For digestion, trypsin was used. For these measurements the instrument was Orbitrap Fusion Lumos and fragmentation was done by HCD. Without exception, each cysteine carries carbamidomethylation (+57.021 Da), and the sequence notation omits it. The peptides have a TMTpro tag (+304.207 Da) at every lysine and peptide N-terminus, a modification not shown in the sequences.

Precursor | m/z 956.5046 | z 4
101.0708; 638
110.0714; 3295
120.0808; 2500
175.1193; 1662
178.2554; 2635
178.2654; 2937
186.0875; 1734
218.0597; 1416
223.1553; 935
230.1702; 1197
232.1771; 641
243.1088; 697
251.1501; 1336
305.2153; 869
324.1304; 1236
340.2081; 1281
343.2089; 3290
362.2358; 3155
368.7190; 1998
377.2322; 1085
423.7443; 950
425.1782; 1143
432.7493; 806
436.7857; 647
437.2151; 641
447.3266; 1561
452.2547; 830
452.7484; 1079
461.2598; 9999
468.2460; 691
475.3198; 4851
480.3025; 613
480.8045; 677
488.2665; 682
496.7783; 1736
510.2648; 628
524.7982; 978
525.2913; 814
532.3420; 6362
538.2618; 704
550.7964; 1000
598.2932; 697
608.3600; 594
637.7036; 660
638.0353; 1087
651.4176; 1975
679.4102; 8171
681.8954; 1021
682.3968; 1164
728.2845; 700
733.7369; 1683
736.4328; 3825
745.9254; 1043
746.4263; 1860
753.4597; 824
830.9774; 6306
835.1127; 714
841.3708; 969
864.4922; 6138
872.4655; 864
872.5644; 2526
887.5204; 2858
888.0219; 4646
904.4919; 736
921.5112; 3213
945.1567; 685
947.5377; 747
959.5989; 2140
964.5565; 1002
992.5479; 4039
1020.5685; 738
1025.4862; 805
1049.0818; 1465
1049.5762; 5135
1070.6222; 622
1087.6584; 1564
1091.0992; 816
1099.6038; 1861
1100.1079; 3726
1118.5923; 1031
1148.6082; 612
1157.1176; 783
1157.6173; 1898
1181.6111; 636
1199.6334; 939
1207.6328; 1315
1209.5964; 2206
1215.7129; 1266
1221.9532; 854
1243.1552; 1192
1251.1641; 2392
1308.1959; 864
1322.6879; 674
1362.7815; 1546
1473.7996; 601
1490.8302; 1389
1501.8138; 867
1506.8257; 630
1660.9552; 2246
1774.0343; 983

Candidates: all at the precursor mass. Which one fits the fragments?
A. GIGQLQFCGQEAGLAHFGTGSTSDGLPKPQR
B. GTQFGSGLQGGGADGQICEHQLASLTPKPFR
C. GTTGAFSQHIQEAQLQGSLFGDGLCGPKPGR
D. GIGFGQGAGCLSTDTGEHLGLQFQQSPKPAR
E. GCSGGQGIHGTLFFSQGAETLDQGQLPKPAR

Option D. For the b and y ions, the match counts are 6 for A, 2 for B, 2 for C, 36 for D and 5 for E.

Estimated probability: 99%
Peak labels:
b4: 679.4102
b3: 532.3420
y12 2+: 830.9774
b6: 864.4922
b9: 1049.5762
b2: 475.3198
y13 2+ isotope: 888.0219
b8: 992.5479
b5: 736.4328
y17 2+ isotope: 1100.1079
immonium H: 110.0714
y3: 343.2089
b7: 921.5112
b1: 362.2358
y13 2+: 887.5204
y5: 872.5644
immonium F: 120.0808
y20 2+: 1251.1641
y12: 1660.9552
b10: 1209.5964
y6: 959.5989
a4: 651.4176
y18 2+ isotope: 1157.6173
y17 2+: 1099.6038
y10 2+ isotope: 746.4263
GQ internal: 186.0875
y1: 175.1193
y7: 1087.6584
a2: 447.3266
y9: 1362.7815
y16 2+: 1049.0818
GC internal: 218.0597
y10: 1490.8302
HL internal: 251.1501
y19 2+: 1207.6328
y8: 1215.7129
GEH internal: 324.1304
y9 2+ isotope: 682.3968
TGEH internal: 425.1782
y14 3+ isotope: 638.0353
y10 2+: 745.9254
y9 2+: 681.8954
a8: 964.5565
y13: 1774.0343
HL-CO internal: 223.1553
tag ion: 305.2153
y17-NH3 2+: 1091.0992
b18 2+: 1025.4862
y18 2+: 1157.1176
y14-NH3 2+: 947.5377
y15 2+: 1020.5685
b7-NH3: 904.4919
GQG internal: 243.1088
y6 2+ isotope: 480.8045
b11: 1322.6879
y14 3+: 637.7036
y5 2+: 436.7857
GEHL internal: 437.2151
immonium Q: 101.0708
a10: 1181.6111
y7-NH3: 1070.6222
y6 2+: 480.3025
y18-NH3 2+: 1148.6082
y8 2+: 608.3600